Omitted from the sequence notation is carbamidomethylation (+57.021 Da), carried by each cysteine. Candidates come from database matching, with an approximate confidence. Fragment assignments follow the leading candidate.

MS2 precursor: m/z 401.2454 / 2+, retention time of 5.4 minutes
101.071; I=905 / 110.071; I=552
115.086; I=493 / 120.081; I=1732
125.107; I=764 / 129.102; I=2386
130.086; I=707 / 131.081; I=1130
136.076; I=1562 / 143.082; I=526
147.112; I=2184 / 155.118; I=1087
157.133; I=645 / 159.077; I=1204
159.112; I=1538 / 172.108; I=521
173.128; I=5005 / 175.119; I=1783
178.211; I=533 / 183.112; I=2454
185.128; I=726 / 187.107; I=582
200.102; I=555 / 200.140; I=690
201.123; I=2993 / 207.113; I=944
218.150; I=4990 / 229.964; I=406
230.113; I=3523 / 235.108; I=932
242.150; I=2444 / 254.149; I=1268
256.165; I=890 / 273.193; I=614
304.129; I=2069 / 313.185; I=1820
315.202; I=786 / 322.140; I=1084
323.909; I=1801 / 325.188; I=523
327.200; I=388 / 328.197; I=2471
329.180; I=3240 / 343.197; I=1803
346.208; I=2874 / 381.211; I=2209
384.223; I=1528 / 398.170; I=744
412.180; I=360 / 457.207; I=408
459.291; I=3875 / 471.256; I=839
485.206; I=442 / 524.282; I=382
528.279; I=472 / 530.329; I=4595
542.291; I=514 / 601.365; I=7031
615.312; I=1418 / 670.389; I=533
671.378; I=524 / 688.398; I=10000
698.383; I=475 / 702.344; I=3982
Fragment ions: y1 (147.112) | y2 (218.150) | y3 (346.208) | y4 (459.291) | y5 (530.329) | y6 (601.365) | y7 (688.398) | b2 (201.123) | b4 (343.197) | y1-H2O (129.102) | y1-NH3 (130.086) | y2-H2O (200.140) | y3-H2O (328.197) | y3-NH3 (329.180) | y7-H2O (670.389) | b2-H2O (183.112) | b3-H2O (254.149) | b4-H2O (325.188) | a2 (173.128) | a4 (315.202) | AA-CO internal (115.086) | SA-CO internal (131.081) | AA internal (143.082) | AL-CO internal (157.133) | SA internal (159.077) | QA-CO internal (172.108) | AL internal (185.128) | QA internal (200.102) | SAA internal (230.113) | LQ internal (242.150) | AAL internal (256.165) | ALQ internal (313.185) | AALQ internal (384.223) | imm(Q) (101.071)
Rank 1: LSAALQAK
Confidence in the match: 99%
Competing matches: none found
Mods: none
Formula: C35H64N10O11
Calculated mass: 800.4756 Da
Intensity explained: 71%
Observed mass: 800.476 Da

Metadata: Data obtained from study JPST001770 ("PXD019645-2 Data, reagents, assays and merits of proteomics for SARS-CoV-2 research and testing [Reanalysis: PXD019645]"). Enzyme: trypsin. Spectra from Orbitrap Fusion Lumos.